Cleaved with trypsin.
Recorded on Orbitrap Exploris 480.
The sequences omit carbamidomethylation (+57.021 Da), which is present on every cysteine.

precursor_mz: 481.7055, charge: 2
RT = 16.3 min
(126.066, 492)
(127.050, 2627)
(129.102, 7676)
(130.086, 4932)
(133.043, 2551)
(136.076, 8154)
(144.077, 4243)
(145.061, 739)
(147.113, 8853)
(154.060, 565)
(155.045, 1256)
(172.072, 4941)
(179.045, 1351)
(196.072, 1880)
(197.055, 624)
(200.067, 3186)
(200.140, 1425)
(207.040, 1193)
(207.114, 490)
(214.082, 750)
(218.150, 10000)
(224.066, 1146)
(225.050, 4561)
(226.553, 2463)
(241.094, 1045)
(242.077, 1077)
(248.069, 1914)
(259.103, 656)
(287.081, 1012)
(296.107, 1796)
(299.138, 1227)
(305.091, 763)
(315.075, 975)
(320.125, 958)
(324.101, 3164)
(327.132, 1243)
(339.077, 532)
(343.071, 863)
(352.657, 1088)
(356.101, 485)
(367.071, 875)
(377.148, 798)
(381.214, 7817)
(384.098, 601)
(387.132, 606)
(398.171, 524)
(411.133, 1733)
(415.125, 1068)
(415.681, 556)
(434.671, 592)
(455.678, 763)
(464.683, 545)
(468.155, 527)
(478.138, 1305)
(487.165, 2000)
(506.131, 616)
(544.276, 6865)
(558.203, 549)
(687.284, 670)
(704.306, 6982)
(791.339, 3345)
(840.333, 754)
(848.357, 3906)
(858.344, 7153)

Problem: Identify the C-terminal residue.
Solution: Lysine, i.e. K.

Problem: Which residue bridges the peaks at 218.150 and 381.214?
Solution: The step is 163.064; tyrosine (Y) has residue mass 163.063 and matches it.

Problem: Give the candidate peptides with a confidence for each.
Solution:
1. NGSCYYAK, 0.99

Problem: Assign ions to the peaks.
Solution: 147.11: y1; 218.15: y2; 381.21: y3; 544.28: y4; 704.31: y5; 352.66: y5++; 791.34: y6; 848.36: y7; 172.07: b2; 259.10: b3; 129.10: y1-H2O; 130.09: y1-NH3; 200.14: y2-H2O; 687.28: y5-NH3; 415.68: y7-H2O++; 154.06: b2-H2O; 155.05: b2-NH3; 241.09: b3-H2O; 242.08: b3-NH3; 144.08: a2; 127.05: int(GS-H2O); 145.06: int(GS); 248.07: int(SC); 287.08: int(GSC-H2O); 296.11: int(CY-CO); 299.14: int(YY-CO); 305.09: int(GSC); 324.10: int(CY); 327.13: int(YY); 398.17: int(YYA); 411.13: int(SCY); 468.16: int(GSCY); 487.17: int(CYY); 558.20: int(CYYA); 133.04: imm. C(cam); 136.08: imm. Y

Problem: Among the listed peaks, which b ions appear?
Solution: b2 and b3.

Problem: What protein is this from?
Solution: Fervidolysin (fls, Q93LQ6), residues 502 to 509 (not unique: other genes encoding it, 3).